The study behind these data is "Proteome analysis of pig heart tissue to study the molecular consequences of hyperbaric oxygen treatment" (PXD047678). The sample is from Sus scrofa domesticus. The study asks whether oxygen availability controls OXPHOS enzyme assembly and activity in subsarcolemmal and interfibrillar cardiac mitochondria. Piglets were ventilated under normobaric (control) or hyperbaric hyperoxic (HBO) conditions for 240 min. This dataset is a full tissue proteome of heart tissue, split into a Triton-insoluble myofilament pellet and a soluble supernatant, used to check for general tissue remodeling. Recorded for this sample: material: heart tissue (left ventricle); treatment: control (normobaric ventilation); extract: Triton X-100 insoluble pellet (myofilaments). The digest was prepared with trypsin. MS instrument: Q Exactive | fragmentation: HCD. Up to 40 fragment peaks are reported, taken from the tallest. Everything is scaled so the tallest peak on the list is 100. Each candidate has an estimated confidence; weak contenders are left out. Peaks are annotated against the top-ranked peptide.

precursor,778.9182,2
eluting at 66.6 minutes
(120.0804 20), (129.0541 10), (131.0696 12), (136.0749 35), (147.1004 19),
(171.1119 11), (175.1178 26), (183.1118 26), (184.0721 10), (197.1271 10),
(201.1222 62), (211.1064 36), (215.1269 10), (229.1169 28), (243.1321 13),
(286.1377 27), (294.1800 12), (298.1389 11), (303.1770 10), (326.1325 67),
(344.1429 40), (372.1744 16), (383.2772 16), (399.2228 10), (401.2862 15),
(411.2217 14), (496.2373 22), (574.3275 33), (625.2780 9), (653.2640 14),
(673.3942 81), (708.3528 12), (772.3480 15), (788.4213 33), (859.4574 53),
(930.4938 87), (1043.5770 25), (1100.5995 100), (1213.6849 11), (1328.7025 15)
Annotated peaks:
m/z 171.1119: IG internal
m/z 175.1178: y1+
m/z 201.1222: a2+
m/z 211.1064: b2-H2O+
m/z 229.1169: b2+
m/z 286.1377: DIG internal
m/z 303.1770: y2+
m/z 326.1325: b3-H2O+
m/z 344.1429: b3+
m/z 399.2228: DIGL internal
m/z 496.2373: b5-H2O+
m/z 574.3275: y5+
m/z 673.3942: y6+
m/z 788.4213: y7+
m/z 859.4574: y8+
m/z 930.4938: y9+
m/z 1043.5770: y10+
m/z 1100.5995: y11+
m/z 1213.6849: y12+
m/z 1328.7025: y13+
Ranked matches:
1. EVDIGLAADVGTLQR 0.99
Calculated monoisotopic mass: 1555.8206 Da | Mass error: +0.8 ppm | Share of listed intensity explained: 72% | Measured neutral mass: 1555.822 Da | Residues the ladder does not order: E1-V2, G11-L13